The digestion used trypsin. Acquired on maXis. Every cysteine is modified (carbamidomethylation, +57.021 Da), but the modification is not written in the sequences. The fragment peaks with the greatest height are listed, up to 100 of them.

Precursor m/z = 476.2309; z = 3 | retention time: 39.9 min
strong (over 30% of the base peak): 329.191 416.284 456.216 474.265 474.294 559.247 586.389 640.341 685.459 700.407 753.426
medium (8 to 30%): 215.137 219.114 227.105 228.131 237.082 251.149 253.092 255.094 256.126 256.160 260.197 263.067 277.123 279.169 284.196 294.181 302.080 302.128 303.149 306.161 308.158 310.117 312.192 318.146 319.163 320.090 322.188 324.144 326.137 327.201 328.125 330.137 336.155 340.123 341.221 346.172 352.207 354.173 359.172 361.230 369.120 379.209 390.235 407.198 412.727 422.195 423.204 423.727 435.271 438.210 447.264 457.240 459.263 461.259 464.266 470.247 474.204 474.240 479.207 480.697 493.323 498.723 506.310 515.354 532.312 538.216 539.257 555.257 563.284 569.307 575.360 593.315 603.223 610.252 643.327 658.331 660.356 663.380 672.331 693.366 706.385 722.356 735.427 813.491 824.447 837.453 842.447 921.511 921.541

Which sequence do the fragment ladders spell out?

The precursor ion at m/z 476.2309 carries charge 3+, so its neutral mass is 1425.671 Da.

The y series goes from the C-terminus, and its starting value is water plus a proton (19.018):
y 319.163: +300.145 = a stretch of undetermined residues
y 456.216: +137.053 = H
y 569.307: +113.091 = L/I
y 640.341: +71.034 = A
y 753.426: +113.085 = L/I
y 824.447: +71.021 = A
y 921.511: +97.064 = P
MH+ - last y ion: 505.17 = a stretch of undetermined residues

b-ion series, N-terminus onward, starting at 1.007 (a proton):
b2 263.067: +262.060 = possibly D + M(+15.99)
b3 320.090: +57.023 = G
b5 603.223: +283.133 = possibly P + W

Across the two ladders, b 320.090 to the complement of y 921.511: 186.08 = W

Combined: {262.060}GWPALALH{300.145}. These steps give only the mass of each gap. Each L may be isoleucine.

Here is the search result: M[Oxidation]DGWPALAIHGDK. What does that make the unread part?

262.060: M[Oxidation]D, 262.062 by calculation
300.145: GDK, 300.143 by calculation
The whole peptide comes to 1425.671 Da, against 1425.671 measured.

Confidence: near certain, 99%
What each peak is:
456.216  y4
640.341  y6
753.426  y7
824.447  y8
569.307  y5
921.511  y9
319.163  y3
438.210  y4-H2O
603.223  b5
320.090  b3
263.067  b2
735.427  y7-H2O
302.080  b3-H2O
461.259  y9²⁺
412.727  y8²⁺